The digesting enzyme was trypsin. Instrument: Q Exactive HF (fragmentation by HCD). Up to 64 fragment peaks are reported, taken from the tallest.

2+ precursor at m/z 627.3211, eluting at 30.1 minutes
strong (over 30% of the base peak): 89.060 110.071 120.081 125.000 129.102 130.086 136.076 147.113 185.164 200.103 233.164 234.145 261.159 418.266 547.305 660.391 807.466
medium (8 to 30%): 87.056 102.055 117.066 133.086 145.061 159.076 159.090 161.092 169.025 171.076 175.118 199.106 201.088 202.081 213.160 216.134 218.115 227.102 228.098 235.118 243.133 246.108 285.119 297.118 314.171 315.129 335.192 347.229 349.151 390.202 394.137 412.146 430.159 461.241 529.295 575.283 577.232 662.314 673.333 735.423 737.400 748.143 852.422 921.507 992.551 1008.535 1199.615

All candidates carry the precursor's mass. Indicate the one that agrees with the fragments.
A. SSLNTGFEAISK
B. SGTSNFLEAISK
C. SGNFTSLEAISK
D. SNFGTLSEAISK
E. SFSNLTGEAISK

Option: B; peptide: SGTSNFLEAISK.

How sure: 99%
Marked peaks: 87.056 is Imm-N, 102.055 is Imm-E, 117.066 is a2, 120.081 is Imm-F, 129.102 is y1-18, 130.086 is y1-17, 145.061 is b2, 147.113 is y1, 159.076 is internal-GT, 201.088 is internal-EA, 202.081 is internal-SN, 216.134 is y2-18, 218.115 is a3, 228.098 is b3-18, 233.164 is internal-FL-28, 234.145 is y2, 243.133 is internal-LE, 246.108 is b3, 261.159 is internal-FL, 314.171 is internal-LEA, 315.129 is b4-18, 347.229 is y3, 349.151 is internal-SNF, 390.202 is internal-FLE, 418.266 is y4, 430.159 is b5-17, 461.241 is internal-FLEA, 529.295 is y5-18, 547.305 is y5, 660.391 is y6, 807.466 is y7, 921.507 is y8, 1008.535 is y9